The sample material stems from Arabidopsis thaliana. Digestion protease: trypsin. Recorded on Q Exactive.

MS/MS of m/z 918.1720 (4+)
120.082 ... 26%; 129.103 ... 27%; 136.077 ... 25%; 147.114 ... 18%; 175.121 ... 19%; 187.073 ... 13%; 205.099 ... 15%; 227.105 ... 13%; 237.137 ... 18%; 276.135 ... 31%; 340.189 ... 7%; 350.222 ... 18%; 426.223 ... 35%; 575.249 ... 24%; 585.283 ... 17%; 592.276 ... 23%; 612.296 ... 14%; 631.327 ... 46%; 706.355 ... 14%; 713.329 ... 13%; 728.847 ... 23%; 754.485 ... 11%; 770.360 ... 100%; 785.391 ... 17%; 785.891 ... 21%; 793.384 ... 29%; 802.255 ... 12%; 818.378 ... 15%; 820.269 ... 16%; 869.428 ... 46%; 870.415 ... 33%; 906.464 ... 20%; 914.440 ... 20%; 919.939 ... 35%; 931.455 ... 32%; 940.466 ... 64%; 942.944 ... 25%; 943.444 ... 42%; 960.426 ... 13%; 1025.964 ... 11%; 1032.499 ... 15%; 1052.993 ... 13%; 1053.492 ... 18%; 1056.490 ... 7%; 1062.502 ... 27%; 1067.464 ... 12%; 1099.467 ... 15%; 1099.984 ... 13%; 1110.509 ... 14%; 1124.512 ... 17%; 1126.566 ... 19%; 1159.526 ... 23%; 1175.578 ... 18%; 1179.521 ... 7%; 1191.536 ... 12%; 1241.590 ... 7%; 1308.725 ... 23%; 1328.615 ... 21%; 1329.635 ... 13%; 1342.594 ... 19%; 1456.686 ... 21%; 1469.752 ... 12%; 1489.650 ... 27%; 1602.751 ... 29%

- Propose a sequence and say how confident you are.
  DKYANPEIMIM(+15.99)ENGYGEELGASDSVAVGTADHNR - 0.98

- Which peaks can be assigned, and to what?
  * 770.360 = y7
* 940.466 = y9
* 869.428 = y8
* 943.444 = y19²⁺ iso1
* 426.223 = y3
* 931.455 = b8
* 1062.502 = b9
* 942.944 = y19²⁺
* 136.077 = imm Y
* 575.249 = b5-NH3
* 728.847 = y15²⁺
* 592.276 = b5
* 785.891 = y16²⁺ iso1
* 1456.686 = y15
* 1328.615 = y13
* 914.440 = y18²⁺
* 175.121 = y1
* 1126.566 = y11
* 1053.492 = y21²⁺ iso1
* 1175.578 = b10
* 785.391 = y16²⁺
* 818.378 = b7
* 205.099 = y3-NH3²⁺
* 612.296 = y5
* 227.105 = b2-NH3
* 187.073 = internal-GE
* 1052.993 = y21²⁺
* 713.329 = y6
* 1241.590 = y12
* 340.189 = internal-PEI

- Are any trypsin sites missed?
  1; cleavage was missed after K2.

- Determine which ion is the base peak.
  m/z 770.360 is identified as y7, representing the last 7 residues (GTADHNR), charge 1+.

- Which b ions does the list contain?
  b5, b7, b8, b9 and b10.

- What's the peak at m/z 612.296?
  Assignment for m/z 612.296: y5, i.e. the last 5 residues (ADHNR), charge 1+.